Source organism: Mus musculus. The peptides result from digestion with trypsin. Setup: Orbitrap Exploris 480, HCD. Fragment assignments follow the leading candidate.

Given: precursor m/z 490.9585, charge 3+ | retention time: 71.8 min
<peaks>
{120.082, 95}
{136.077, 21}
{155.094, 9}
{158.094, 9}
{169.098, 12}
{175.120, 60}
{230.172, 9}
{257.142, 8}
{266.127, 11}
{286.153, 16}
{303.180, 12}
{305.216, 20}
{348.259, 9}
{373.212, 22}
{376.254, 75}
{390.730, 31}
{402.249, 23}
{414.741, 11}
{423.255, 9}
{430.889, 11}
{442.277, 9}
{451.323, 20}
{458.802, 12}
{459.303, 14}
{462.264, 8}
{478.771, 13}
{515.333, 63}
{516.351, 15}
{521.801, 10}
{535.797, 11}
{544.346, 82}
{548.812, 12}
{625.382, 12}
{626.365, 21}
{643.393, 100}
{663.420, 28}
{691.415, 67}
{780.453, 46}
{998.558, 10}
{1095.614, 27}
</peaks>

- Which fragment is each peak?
  m/z 643.39: y5+
m/z 120.08: imm F
m/z 544.35: b3+
m/z 376.25: b1+
m/z 691.42: b4+
m/z 515.33: y4+
m/z 175.12: y1+
m/z 780.45: y6+
m/z 390.73: y6++
m/z 663.42: a4+
m/z 1095.61: y9+
m/z 402.25: y3+
m/z 626.37: y5-NH3+
m/z 305.22: intact tag
m/z 286.15: y2-NH3+
m/z 516.35: a3+
m/z 478.77: b6++
m/z 303.18: y2+
m/z 169.10: internal PA
m/z 414.74: b5++
m/z 266.13: internal HQ
m/z 998.56: y8+
m/z 158.09: y1-NH3+
m/z 348.26: a1+

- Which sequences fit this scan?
  [TMTpro]-APAFHQLVQR
Conf.: confident, 99%

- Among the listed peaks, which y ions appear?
  y1, y2, y3, y4, y5, y6, y8 and y9.

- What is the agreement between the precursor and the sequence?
  Calculated m/z: 490.9549; error: +7.4 ppm.

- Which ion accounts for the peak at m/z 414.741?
  m/z 414.741 = b5++; the first 5 residues (APAFH), charge 2+.